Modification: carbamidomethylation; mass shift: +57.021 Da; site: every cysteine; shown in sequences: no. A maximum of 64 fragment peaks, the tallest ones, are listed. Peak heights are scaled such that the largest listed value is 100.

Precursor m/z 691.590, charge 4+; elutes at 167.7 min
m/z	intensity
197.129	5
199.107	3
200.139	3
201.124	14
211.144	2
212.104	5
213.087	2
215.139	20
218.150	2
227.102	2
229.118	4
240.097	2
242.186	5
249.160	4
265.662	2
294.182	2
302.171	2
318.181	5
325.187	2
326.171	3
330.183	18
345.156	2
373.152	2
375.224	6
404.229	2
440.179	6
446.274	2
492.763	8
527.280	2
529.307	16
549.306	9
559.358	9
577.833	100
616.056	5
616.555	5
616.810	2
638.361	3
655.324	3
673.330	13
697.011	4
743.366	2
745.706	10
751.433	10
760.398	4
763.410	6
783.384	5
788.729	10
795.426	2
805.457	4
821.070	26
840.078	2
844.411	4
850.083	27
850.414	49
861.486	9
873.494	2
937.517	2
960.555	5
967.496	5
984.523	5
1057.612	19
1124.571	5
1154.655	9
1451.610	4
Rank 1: TLSPEFN(deam)ERFEWELPLDEAQRR - likely, 80%; else TLSPEFNERFEWELPLDEAQRR at M+1 - long shot, 5%
The extra dalton could be deamidation or an isotope peak.
Organism: Homo sapiens
Neutral mass: 2762.331 Da
Ion assignments under the best match: b2-18 at 197.129; b2 at 215.139; y4(2+) at 265.662; b3 at 302.171; int(PLD) at 326.171; y5(2+) at 330.183; y8(2+) at 492.763; y9(2+) at 549.306; y16(3+) at 697.011; y20(3+) at 850.414; y8-17 at 967.496; y8 at 984.523

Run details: The sample comes from Homo sapiens. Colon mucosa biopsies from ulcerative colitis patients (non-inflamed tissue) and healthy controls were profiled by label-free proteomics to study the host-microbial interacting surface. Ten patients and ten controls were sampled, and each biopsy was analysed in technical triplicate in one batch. Sample details: material: colon mucosa biopsy (sigmoid); clinical group: ulcerative colitis (non-inflamed tissue); method: nanoLC C18, Q Exactive Plus, positive DDA, label-free. Enzyme used for proteolysis: trypsin. Fragmentation was done with HCD.